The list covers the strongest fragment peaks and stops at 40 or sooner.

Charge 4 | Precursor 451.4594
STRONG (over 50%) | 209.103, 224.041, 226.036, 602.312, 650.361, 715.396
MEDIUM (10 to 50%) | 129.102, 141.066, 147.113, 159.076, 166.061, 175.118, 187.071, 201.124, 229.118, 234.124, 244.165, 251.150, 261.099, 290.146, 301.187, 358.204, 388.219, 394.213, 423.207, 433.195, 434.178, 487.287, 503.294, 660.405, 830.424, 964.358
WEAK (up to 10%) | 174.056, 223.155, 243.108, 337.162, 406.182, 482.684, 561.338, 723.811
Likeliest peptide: IKDPDAAKPEDW(diox)DDR
ID confidence: 0.35
Other possibilities: none found
Neutral mass: 1801.808 Da
Assignments:
  175.118 y1
  290.146 y2
  482.684 y7++
  723.811 y12++
  964.358 y7

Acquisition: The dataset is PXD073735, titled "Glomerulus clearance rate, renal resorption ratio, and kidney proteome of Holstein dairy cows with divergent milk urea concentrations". Organism(s): Bos taurus. Experimental condition: strain: German Holstein; material: kidney cortex and medulla; medium: total mixed ration, 15% crude protein. The digest was prepared with trypsin. Tandem mass spectra were obtained on Q Exactive HF.